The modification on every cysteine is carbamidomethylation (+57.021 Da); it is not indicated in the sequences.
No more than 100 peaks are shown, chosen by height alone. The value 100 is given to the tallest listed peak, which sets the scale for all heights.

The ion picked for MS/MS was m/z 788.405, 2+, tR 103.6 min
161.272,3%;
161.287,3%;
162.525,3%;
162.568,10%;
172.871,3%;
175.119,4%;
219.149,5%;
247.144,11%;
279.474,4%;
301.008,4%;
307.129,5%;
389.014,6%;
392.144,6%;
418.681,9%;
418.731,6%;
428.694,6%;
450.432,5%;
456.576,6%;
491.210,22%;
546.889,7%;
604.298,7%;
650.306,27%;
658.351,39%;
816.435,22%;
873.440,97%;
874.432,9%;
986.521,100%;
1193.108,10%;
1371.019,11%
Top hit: VFEDVLGSAPEISGR (99%)
Chemical formula: C69H110N18O24
Calculated monoisotopic mass: 1574.7940 Da
Share of listed intensity explained: 63%
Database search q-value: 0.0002
Source protein: Centrosomal protein of 170 kDa isoform X1 (cep170ab, A0A6P6NT02)
Location: 1155-1169
Peak labels:
175.119  y1
219.149  a2
247.144  b2
392.144  internal FED
491.210  b4
658.351  y6
873.440  y9
986.521  y10

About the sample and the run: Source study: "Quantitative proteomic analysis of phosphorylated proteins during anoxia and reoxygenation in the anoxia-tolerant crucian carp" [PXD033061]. Derived from Carassius carassius. Recorded for this sample: material: brain; extract: phosphopeptides (TiO2 enrichment). The digesting enzyme was trypsin. Analysis was carried out on Q Exactive.